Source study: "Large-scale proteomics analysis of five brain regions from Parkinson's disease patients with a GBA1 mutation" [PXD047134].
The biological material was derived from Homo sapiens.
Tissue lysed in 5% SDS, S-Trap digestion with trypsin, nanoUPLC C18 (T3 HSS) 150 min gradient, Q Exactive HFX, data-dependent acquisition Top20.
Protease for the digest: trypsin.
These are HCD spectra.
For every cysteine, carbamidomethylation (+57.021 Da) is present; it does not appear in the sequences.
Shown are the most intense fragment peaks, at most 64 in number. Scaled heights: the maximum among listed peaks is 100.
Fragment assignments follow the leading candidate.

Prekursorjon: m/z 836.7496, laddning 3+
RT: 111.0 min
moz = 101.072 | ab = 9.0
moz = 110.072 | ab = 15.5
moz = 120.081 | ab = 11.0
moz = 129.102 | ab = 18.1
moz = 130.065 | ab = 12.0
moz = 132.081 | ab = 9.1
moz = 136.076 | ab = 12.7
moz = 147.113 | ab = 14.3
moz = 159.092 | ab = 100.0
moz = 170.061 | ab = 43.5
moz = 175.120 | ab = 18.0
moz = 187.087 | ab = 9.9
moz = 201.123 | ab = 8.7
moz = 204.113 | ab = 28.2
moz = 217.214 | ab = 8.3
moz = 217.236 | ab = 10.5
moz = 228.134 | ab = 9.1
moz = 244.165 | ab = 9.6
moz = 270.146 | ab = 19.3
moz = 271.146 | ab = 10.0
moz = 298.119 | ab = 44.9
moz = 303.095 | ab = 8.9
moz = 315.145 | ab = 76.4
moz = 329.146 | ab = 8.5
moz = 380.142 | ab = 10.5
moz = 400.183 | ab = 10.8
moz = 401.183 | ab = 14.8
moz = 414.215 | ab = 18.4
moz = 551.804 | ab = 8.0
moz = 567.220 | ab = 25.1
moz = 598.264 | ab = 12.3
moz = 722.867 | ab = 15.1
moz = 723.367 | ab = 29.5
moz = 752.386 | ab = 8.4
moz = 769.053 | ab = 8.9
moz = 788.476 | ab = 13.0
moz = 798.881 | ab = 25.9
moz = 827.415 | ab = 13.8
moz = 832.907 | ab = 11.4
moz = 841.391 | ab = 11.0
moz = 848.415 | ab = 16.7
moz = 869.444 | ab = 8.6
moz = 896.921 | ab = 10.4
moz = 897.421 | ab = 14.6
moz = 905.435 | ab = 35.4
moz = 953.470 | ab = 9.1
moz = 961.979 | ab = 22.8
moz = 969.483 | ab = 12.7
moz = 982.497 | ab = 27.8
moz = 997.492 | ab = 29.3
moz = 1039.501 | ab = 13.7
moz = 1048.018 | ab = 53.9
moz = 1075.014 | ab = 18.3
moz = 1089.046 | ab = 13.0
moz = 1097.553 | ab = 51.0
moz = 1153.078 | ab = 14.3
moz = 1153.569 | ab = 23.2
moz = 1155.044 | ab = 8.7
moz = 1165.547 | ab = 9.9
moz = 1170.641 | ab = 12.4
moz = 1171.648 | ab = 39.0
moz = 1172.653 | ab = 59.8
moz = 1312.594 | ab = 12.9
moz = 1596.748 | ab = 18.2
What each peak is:
175.120  y1 +R
598.264  y4 +EMY
841.391  y6 +KD
969.483  y7 +K
1312.594  y10 +NND
1596.748  y13 +GNI
798.881  y13²⁺
848.415  y14²⁺ +V
905.435  y15²⁺ +N
961.979  y16²⁺ +I
997.492  y17²⁺ +A
1048.018  y18²⁺ +T
1097.553  y19²⁺ +V
315.145  b2 +WQ
414.215  b3 +V
896.921  y15-NH3²⁺
953.470  y16-NH3²⁺
1039.501  y18-NH3²⁺
1089.046  y19-NH3²⁺
1153.078  y20-NH3²⁺
298.119  b2-NH3
201.123  int VT
228.134  int QV
101.072  Imm-Q
136.076  Imm-Y
159.092  Imm-W
897.421  y15-NH3²⁺+i
Sequence: WQVTAINVGNINNDKKDEMYR - 99%
Mods: none
Formula: C108H170N32O35S
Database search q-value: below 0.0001
Source protein: Glutamate receptor 2 (GRIA2, P42262)
Residues: 173-193
Species: Homo sapiens
Order taken from the database: W1-Q2, G9-I11, N12-D14, K16-D17, E18-Y20